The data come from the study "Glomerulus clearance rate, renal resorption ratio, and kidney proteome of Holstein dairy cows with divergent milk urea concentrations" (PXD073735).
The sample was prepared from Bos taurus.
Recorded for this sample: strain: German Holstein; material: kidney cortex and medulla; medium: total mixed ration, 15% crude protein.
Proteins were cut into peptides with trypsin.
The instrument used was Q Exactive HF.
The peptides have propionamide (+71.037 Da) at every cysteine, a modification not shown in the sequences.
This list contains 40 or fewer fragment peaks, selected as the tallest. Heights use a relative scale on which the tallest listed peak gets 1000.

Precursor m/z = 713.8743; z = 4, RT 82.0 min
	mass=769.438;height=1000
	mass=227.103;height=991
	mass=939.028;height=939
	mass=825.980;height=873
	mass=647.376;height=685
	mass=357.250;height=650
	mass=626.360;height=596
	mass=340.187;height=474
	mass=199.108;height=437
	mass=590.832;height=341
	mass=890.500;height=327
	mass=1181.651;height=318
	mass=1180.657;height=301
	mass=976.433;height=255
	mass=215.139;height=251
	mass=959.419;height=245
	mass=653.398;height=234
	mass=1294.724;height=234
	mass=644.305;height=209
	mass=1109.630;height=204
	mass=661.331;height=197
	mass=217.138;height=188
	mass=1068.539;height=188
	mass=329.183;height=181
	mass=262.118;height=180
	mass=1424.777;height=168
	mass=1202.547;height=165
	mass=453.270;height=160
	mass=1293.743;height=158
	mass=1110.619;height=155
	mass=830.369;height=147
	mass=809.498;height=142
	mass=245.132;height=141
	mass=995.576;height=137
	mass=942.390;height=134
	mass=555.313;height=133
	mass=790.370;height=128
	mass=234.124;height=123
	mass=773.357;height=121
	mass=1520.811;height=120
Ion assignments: 357.250 = y3 +PLK, 653.398 = y6 +PAQ, 809.498 = y7 +R, 995.576 = y8 +W, 1109.630 = y9 +N, 555.313 = y9^2, 1180.657 = y10 +A, 590.832 = y10^2, 1293.743 = y11 +L, 647.376 = y11^2, 1424.777 = y12 +M, 769.438 = y13^2 +L, 825.980 = y14^2 +L, 890.500 = y15^2 +E, 939.028 = y16^2 +P, 626.360 = y16^3, 215.139 = b2 +TL, 329.183 = b3 +N, 661.331 = b6 +FNA, 790.370 = b7 +E, 976.433 = b9 +GE, 1202.547 = b11 +PE, 644.305 = b6-NH3, 773.357 = b7-NH3, 830.369 = b8-NH3, 959.419 = b9-NH3, 199.108 = internal-EP-CO, 217.138 = internal-LM-CO, 227.103 = internal-EP, 234.124 = internal-NF-CO, 245.132 = internal-LM, 262.118 = internal-NF, 340.187 = internal-PEL, 453.270 = internal-PELL, 1181.651 = y10 isotope
Putative peptide: TLNFNAEGEPELLMLANWRPAQPLK (high)
Precursor mass error: -0.3 ppm
Bond coverage: 16 of 24
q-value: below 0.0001